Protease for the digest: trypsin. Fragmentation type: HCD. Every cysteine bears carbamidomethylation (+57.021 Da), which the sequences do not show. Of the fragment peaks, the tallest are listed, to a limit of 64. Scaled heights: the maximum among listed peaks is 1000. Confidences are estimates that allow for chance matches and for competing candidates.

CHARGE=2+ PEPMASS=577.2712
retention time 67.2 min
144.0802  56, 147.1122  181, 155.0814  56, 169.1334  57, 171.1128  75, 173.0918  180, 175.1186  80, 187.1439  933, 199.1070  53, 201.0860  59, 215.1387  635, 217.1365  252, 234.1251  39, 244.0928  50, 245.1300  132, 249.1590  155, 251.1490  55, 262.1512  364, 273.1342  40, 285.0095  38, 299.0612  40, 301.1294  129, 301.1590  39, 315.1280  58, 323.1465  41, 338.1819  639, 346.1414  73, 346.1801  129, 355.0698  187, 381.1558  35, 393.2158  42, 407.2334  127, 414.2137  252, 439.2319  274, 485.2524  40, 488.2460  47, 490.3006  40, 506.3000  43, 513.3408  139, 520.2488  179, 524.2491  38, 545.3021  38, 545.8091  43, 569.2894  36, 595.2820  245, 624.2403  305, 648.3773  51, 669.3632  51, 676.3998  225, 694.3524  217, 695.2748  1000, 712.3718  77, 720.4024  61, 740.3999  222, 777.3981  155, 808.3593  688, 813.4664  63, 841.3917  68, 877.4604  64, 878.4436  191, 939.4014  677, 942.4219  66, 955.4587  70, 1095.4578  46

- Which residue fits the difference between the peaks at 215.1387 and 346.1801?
  The residue matching the gap of 131.0414 is methionine (M), residue mass 131.0405.

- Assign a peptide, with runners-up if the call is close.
  1) TLMIACSDSR, secure, 99%

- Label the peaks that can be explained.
    175.1186 y1 +R
  262.1512 y2 +S
  624.2403 y5 +CSD
  695.2748 y6 +A
  808.3593 y7 +I
  939.4014 y8 +M
  215.1387 b2 +TL
  346.1801 b3 +M
  187.1439 a2
  217.1365 int(LM-CO)
  245.1300 int(LM)
Another precursor seems to contribute: YLHYALM(ox)VK, charge 2, m/z 577.31; its peaks: y1 147.1122, y3 393.2158, b3 414.2137, y4 506.3000, y6 740.3999, y7 877.4604